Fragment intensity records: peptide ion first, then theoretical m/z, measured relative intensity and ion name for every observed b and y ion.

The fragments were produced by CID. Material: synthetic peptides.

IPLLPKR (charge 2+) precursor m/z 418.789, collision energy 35
175.119 3 y1+
211.144 7 b2+
313.721 4 y5++
324.228 6 b3+
362.247 100 y6++
400.267 15 y3+
437.312 2 b4+
513.351 8 y4+
626.435 15 y5+
662.460 1 b6+
723.488 5 y6+

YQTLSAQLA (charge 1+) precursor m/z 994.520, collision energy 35
292.129 2 b2+
489.267 3 y5+
506.261 3 b4+
593.293 4 b5+
602.351 5 y6+
664.330 10 b6+
703.398 10 y7+
792.389 35 b7+
905.473 100 b8+

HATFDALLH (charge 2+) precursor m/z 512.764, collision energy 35
156.077 41 y1+
209.103 39 b2+
227.145 4 y4++
229.113 4 b4++
269.161 18 y2+
284.658 4 y5++
286.627 4 b5++
310.151 8 b3+
358.192 4 y6++
378.687 4 b7++
382.245 10 y3+
408.716 4 y7++
435.229 10 b8++
444.235 8 y8++
453.282 31 y4+
457.219 6 b4+
568.309 8 y5+
572.246 24 b5+
643.283 10 b6+
715.377 16 y6+
756.367 29 b7+
816.425 65 y7+
869.452 100 b8+
887.462 24 y8+

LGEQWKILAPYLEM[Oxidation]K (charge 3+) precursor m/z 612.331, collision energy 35
294.148 3 y2+
300.155 5 b3+
398.699 76 y6++
423.191 3 y3+
428.214 11 b4+
434.218 18 y7++
484.782 13 b8++
490.760 4 y8++
520.300 48 b9++
536.275 7 y4+
547.302 2 y9++
568.827 3 b10++
650.358 3 b11++
699.338 6 y5+
704.389 4 y11++
706.900 3 b12++
742.388 6 b6+
768.418 2 y12++
771.422 2 b13++
796.391 100 y6+
832.939 4 y13++
844.939 3 b14++
855.472 8 b7+
861.450 6 y14++
867.428 23 y7+
968.556 12 b8+
980.512 6 y8+
1039.594 34 b9+

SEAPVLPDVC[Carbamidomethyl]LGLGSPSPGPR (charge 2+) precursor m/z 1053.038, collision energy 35
426.246 4 y4+
484.240 3 b5+
597.324 19 b6+
599.306 1 y12++
610.331 11 y6+
697.363 7 y7+
754.384 21 y8+
809.404 3 b8+
811.422 17 y16++
860.956 1 y17++
867.468 4 y9+
908.472 9 b9+
909.483 73 y18++
924.490 11 y10+
945.001 26 y19++
1009.522 5 y20++
1037.574 4 y11+
1068.503 1 b10+
1181.587 5 b11+
1197.604 16 y12+
1238.609 2 b12+
1296.673 5 y13+
1351.693 7 b13+
1408.714 4 b14+
1411.700 2 y14+
1495.746 8 b15+
1508.753 100 y15+
1621.837 12 y16+
1679.831 4 b17+
1833.905 1 b19+
1930.958 2 b20+

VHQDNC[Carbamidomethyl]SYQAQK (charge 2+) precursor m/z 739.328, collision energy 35
237.135 36 b2+
346.208 7 y3+
362.685 4 y6++
365.193 25 b3+
474.267 7 y4+
480.220 17 b4+
566.727 3 b9++
594.263 11 b5+
602.246 5 b10++
621.264 7 y10++
637.330 15 y5+
666.275 4 b11++
689.794 66 y11++
724.362 18 y6+
754.294 4 b6+
841.326 12 b7+
884.393 4 y7+
998.436 37 y8+
1004.389 8 b8+
1113.463 66 y9+
1132.448 15 b9+
1203.485 25 b10+
1241.521 100 y10+
1331.543 18 b11+